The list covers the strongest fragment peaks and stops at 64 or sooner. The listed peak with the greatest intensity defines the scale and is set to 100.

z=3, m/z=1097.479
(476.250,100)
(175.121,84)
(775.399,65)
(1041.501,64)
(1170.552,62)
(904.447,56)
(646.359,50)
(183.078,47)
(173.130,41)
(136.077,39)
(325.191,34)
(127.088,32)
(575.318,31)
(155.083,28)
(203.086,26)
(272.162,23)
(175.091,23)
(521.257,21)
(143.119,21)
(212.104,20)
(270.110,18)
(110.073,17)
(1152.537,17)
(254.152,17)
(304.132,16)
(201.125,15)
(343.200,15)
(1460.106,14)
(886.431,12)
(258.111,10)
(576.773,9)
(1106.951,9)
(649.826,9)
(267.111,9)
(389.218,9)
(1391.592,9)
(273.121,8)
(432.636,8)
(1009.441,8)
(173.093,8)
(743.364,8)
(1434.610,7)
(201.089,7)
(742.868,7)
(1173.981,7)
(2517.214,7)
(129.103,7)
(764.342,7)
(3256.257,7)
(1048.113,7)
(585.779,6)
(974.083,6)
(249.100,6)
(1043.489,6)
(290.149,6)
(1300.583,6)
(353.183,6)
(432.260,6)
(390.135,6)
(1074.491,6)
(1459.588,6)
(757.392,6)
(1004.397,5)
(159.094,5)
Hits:
1) [+43.0058]-AGIC[+57.0215]YASIAMATDYDC[+57.0215]WKEHEEAVSVDR (90%)
Molecular formula: C139H208N38O49S3
Monoisotopic mass: 3289.4114 Da
Cleavages seen: 13 of 27
Observed mass: 3289.415 Da
Peak assignments: 110.07 -> H immonium, 136.08 -> Y immonium, 155.08 -> internal-AT-H2O, 159.09 -> W immonium, 173.09 -> internal-AT, 173.13 -> internal-SI-CO, 175.09 -> internal-AM-CO, 175.12 -> y1, 183.08 -> internal-EA-H2O, 201.09 -> internal-EA, 201.13 -> internal-SI, 203.09 -> internal-AM, 249.10 -> internal-EH-H2O, 254.15 -> internal-ASI-H2O, 267.11 -> internal-EH, 272.16 -> internal-ASI, 273.12 -> y2-NH3, 290.15 -> y2, 343.20 -> internal-ASIA, 389.22 -> y3, 476.25 -> y4, 521.26 -> y9^2, 575.32 -> y5, 576.77 -> y10-H2O^2, 585.78 -> y10^2, 646.36 -> y6, 649.83 -> y11^2, 742.87 -> y12^2, 743.36 -> y12^2 isotope, 757.39 -> y7-H2O, 775.40 -> y7, 886.43 -> y8-H2O, 904.45 -> y8, 1041.50 -> y9, 1152.54 -> b11, 1170.55 -> y10

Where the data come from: The material is from Homo sapiens. Fragmented using HCD.